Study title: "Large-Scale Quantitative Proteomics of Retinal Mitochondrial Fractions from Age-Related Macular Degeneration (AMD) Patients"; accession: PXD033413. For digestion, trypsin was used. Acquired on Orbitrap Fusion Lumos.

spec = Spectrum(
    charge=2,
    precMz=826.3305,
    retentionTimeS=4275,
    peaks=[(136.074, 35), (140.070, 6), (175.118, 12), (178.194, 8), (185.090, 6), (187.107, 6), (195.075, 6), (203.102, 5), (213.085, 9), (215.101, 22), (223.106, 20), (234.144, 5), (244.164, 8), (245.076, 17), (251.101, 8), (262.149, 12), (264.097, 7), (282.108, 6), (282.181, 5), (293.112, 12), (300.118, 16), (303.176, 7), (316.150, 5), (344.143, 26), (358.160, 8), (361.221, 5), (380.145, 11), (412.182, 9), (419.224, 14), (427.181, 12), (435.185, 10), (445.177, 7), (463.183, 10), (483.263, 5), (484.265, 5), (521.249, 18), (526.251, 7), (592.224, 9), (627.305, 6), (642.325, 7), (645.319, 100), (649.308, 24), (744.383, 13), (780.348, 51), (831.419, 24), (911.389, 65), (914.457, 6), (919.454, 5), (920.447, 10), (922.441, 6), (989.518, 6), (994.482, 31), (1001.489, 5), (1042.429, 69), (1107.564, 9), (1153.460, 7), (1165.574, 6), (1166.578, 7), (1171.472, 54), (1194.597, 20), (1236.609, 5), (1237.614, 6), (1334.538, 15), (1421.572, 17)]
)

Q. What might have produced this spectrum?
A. ETSYEMMMQC[+57.0215]VSR (high)

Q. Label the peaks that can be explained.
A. Y immonium = 136.074, y(1)+ = 175.118, int VS = 187.107, a(2)+ = 203.102, b(2)-H2O+ = 213.085, int SY-CO = 223.106, int SY = 251.101, y(2)+ = 262.149, int YE = 293.112, b(3)-H2O+ = 300.118, y(3)+ = 361.221, int SYE = 380.145, b(4)-H2O+ = 463.183, y(4)+ = 521.249, b(5)-H2O+ = 592.224, y(5)+ = 649.308, y(6)+ = 780.348, y(7)+ = 911.389, y(8)+ = 1042.429, y(9)-H2O+ = 1153.460, y(9)+ = 1171.472, y(10)+ = 1334.538, y(11)+ = 1421.572
Likely co-fragmented peptide: VDELSLYSVPEGQSK/2 at m/z 825.91, with b(2)+ = 215.101, y(2)+ = 234.144, b(3)+ = 344.143, y(4)+ = 419.224, y(6)+ = 645.319, y(7)+ = 744.383, y(8)+ = 831.419, y(9)+ = 994.482, y(10)+ = 1107.564, y(11)+ = 1194.597